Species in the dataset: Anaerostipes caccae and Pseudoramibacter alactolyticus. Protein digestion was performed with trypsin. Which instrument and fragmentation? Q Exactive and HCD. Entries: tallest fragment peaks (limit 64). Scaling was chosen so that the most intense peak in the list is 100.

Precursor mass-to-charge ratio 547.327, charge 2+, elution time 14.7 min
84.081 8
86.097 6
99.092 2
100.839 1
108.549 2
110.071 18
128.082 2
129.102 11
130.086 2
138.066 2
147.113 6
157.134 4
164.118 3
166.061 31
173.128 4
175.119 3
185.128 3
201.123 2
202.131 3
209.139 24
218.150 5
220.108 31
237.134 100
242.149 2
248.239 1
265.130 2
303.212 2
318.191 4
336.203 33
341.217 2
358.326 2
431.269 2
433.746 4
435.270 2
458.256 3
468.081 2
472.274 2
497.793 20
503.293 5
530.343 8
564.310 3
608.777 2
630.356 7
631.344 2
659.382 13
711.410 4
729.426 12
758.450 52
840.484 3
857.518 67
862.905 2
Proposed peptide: VHVVEVQRK 99%
Chemical formula: C48H84N16O13
Share of listed intensity explained: 70%
Source protein: Trigger factor (tig, E6MEG9)
Organism: Pseudoramibacter alactolyticus
Order taken from the database: none
Marked peaks:
b2+ 237.134
y7+ 857.518
y6+ 758.450
b3+ 336.203
a2+ 209.139
y8++ 497.793
H immonium 110.071
y5+ 659.382
y1-H2O+ 129.102
K-NH3 immonium 84.081
y4+ 530.343
y1+ 147.113
b3-H2O+ 318.191
b5+ 564.310
y3+ 431.269
y2+ 303.212
b4+ 435.270
y1-NH3+ 130.086